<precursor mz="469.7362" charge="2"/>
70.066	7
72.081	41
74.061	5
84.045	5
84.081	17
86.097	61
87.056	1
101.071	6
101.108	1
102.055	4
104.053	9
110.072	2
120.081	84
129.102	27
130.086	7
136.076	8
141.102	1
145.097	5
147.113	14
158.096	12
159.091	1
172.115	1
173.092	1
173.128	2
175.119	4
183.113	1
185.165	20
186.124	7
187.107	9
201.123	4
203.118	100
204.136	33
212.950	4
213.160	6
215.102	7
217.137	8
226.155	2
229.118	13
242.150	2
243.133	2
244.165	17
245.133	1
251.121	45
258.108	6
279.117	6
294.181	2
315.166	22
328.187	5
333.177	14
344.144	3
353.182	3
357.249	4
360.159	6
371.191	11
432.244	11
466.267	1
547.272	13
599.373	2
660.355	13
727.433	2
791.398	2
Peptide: FMIDVEGK, probability 0.99
PTMs: none
Molecular formula: C42H67N9O13S
Calculated monoisotopic mass: 937.4579 Da
Error: -0.1 ppm
Cleavages seen: 7 of 7
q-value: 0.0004
Order not shown by the fragments: none
Assignments: [(147.113, "y1 +K"), (204.136, "y2 +G"), (333.177, "y3 +E"), (432.244, "y4 +V"), (547.272, "y5 +D"), (660.355, "y6 +I"), (791.398, "y7 +M"), (279.117, "b2 +FM"), (129.102, "y1-H2O"), (130.086, "y1-NH3"), (186.124, "y2-H2O"), (187.107, "y2-NH3"), (315.166, "y3-H2O"), (251.121, "a2"), (201.123, "ID-CO internal"), (215.102, "DV internal"), (217.137, "MI-CO internal"), (229.118, "ID internal"), (245.133, "MI internal"), (328.187, "IDV internal"), (344.144, "DVE internal"), (360.159, "MID internal"), (72.081, "Imm-V"), (84.045, "Imm-E-H2O"), (84.081, "Imm-K-NH3"), (86.097, "Imm-L/I"), (101.108, "Imm-K"), (102.055, "Imm-E"), (104.053, "Imm-M"), (120.081, "Imm-F")]

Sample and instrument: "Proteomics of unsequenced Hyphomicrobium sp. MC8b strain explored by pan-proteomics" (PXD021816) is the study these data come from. Source organism: Hyphomicrobium sp. MC8b. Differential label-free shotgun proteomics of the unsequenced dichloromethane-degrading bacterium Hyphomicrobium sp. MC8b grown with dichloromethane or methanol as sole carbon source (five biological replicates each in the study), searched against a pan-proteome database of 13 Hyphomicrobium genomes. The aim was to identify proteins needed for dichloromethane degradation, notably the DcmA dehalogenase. Recorded for this sample: strain: MC8b; material: cells; medium: mineral minimal medium; time: exponential phase; genome: PRJEB40967. Protease used: trypsin. Analysis was carried out on Q Exactive HF.